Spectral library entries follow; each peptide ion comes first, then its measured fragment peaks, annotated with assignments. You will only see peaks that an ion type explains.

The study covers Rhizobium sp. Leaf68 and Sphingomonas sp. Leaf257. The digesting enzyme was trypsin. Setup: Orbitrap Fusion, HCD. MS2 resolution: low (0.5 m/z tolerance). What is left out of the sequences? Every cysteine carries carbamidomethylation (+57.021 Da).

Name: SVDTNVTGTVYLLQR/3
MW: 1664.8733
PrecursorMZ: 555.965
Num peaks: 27
136.05 37 imm. Y
157.12 5 y1-H2O
159.04 80 a2
175.08 17 y1
187.10 24 b2
286.13 6 y2-NH3
303.17 21 y2
359.13 5 b7^2
385.16 5 b4-H2O
399.24 8 y3-NH3
416.27 47 y3
417.23 10 y3 iso1
499.24 9 b5-H2O
500.29 10 b5-NH3
529.36 57 y4
530.35 10 y4 iso1
588.26 9 a6
598.37 10 b6-H2O
616.32 17 b6
692.45 100 y5
693.46 19 y5 iso1
717.37 6 b7
791.45 12 y6
792.39 6 y6 iso1
892.46 6 y7
949.52 19 y8
1050.68 7 y9
Estimated confidence: almost certain, 99%

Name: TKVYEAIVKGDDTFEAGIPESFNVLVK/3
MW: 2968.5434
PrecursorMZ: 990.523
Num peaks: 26
120.14 5 imm. F
129.10 26 y1-H2O
147.04 5 y1
212.14 5 b2-H2O
230.15 20 b2
246.15 6 y2
329.16 11 b3
492.22 7 b4
516.80 62 b9^2 or y9^2
572.41 4 y5
621.32 12 b5
622.44 4 b5 iso1
674.38 12 b6-H2O
675.26 6 b6-H2O iso1
692.43 11 b6
719.40 4 y6
775.79 9 y14^2 or b14-H2O^2
787.39 13 b7-H2O
805.52 16 b7
806.51 28 y7
807.50 10 y7 iso1
848.96 13 b15^2
913.14 47 b17^2
935.55 6 y8
969.68 29 y18^2 or b18^2
1032.64 100 y9 or b9
Estimated confidence: almost certain, 99%

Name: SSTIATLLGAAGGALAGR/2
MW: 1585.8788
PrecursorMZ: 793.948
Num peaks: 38
215.10 4 y2-NH3
232.16 7 y2
258.10 12 b3-H2O
276.10 3 b3
286.21 4 y3-NH3
303.16 9 y3
361.25 3 a4
371.23 10 b4-H2O
389.17 4 b4
399.27 3 y4-NH3
416.28 5 y4
442.26 6 b5-H2O
460.31 3 b5
487.33 4 y5
543.24 9 b6-H2O
544.30 15 y6
545.43 3 y6 iso1
561.32 3 b6
601.38 36 y7
602.29 6 y7 iso1
656.39 14 b7-H2O
657.48 3 b7-H2O iso1
672.40 29 y8
673.33 6 y8 iso1
674.41 3 b7
743.46 22 y9
744.42 5 y9 iso1
769.51 4 b8-H2O
800.51 100 y10
801.45 18 y10 iso1
826.47 2 b9-H2O
897.53 3 b10-H2O
913.56 46 y11
914.56 15 y11 iso1
1026.65 9 y12
1027.67 3 y12 iso1
1127.67 7 y13
1198.76 2 y14
Estimated confidence: almost certain, 99%

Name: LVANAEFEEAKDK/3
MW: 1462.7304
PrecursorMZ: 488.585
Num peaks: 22
120.09 21 imm. F
129.12 20 y1-H2O
147.11 11 y1
185.12 100 a2
213.13 27 b2
262.18 13 y2
372.21 4 y3-H2O
390.26 8 y3
461.26 18 y4
462.21 4 y4 iso1
533.69 14 y9^2
572.30 4 y5-H2O
573.31 7 y5-NH3
590.50 29 y5 or y10^2
626.48 37 y11^2
719.42 18 y6
866.46 37 y7
867.46 21 y7 iso1
995.46 14 y8
996.50 10 y8 iso1
1066.47 11 y9
1067.43 7 y9 iso1
Estimated confidence: almost certain, 99%